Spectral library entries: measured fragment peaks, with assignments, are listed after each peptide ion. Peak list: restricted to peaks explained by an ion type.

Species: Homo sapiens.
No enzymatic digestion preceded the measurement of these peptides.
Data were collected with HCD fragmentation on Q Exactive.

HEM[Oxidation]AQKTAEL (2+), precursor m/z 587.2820
84.05 20 immonium E-H2O
84.08 66 immonium K-NH3
86.10 53 immonium L/I
101.07 16 immonium Q
102.06 18 immonium E
110.07 100 immonium H
239.12 14 a2
243.13 49 y2-H2O
267.11 70 b2
302.13 10 int TAE
412.69 20 b7-H2O++
421.69 22 b7++
448.21 17 b8-H2O++
457.21 27 b8++
512.73 15 b9-H2O++
521.73 37 b9++
555.28 99 precursor-CH4SO++
613.24 40 b5
741.34 24 b6
907.45 20 y8
1036.49 18 y9
Reliability: 99%

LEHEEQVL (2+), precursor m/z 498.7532
72.08 100 immonium V
84.04 13 immonium E-H2O
86.10 95 immonium L/I
101.07 10 immonium Q
102.06 11 immonium E
110.07 11 immonium H
132.10 56 y1
215.14 5 a2
228.13 5 int QV
231.17 11 y2
243.13 5 b2
267.11 6 int EH
380.19 7 b3
383.67 10 b6++
396.15 3 int EHE
509.23 8 b4
524.21 5 int HEEQ
620.26 3 b5-H2O
638.28 13 b5
748.32 4 b6-H2O
766.34 53 b6
837.41 3 a7
848.38 4 b7-NH3
865.40 16 b7
Reliability: 99%

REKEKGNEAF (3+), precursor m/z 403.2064
84.04 7 immonium E-H2O
84.08 29 immonium K-NH3
102.06 14 immonium E
120.08 93 immonium F
166.09 100 y1
173.09 13 int EA-CO
201.09 7 int EA
237.12 6 y2
286.15 4 b2
315.17 11 int EKG
336.20 3 b5++
413.22 8 b7-NH3++
414.24 4 b3
421.73 8 b7++
477.24 6 b8-H2O++
477.74 9 b8-NH3++
486.25 48 b8++
512.76 12 b9-H2O++
513.26 25 b9-NH3++
521.77 68 b9++
543.29 6 b4
671.38 4 b5
Reliability: 99%

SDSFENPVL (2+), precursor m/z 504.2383
70.07 100 immonium P
72.08 51 immonium V
84.05 3 immonium E-H2O
86.10 50 immonium L/I
87.06 4 immonium N
102.06 3 immonium E
120.08 11 immonium F
132.10 38 y1
169.13 17 int PV-CO
175.07 9 a2
197.13 10 int PV
203.07 16 b2
207.11 3 int SF-CO
212.10 2 int NP
231.17 3 y2
235.11 3 int SF
244.09 3 int EN
249.12 2 int FE-CO
272.09 3 b3-H2O
277.12 4 int FE
290.10 5 b3
311.17 4 int NPV
328.22 10 y3
364.15 3 int SFE
391.16 8 int FEN
409.17 2 a4
419.16 5 b4-H2O
437.17 3 b4
478.19 7 int SFEN
548.20 4 b5-H2O
566.21 7 b5
662.24 13 b6-H2O
663.23 12 b6-NH3
680.25 34 b6
760.28 4 b7-NH3
777.30 8 b7
Reliability: 99%

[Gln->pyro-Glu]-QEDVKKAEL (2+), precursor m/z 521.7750
84.04 14 a1
84.08 30 immonium K-NH3
86.10 100 immonium L/I
102.06 16 immonium E
132.10 40 y1
241.08 14 b2
243.13 29 y2-H2O
344.22 34 y6++
356.11 19 b3
401.74 14 y7++
456.23 31 b8++
457.28 11 int KKAE
460.28 19 y4
512.77 19 precursor-H2O++
588.37 39 y5
764.39 13 b7-H2O
782.41 14 b7
911.44 14 b8
Reliability: 99%

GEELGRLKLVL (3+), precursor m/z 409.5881
86.10 100 immonium L/I
102.06 31 immonium E
132.10 36 y1
159.08 97 a2
187.07 53 b2
213.16 12 y2-H2O
231.17 20 y2
399.78 21 y7++
456.32 26 y8++
511.84 21 y9-H2O++
520.84 62 y9++
Reliability: 99%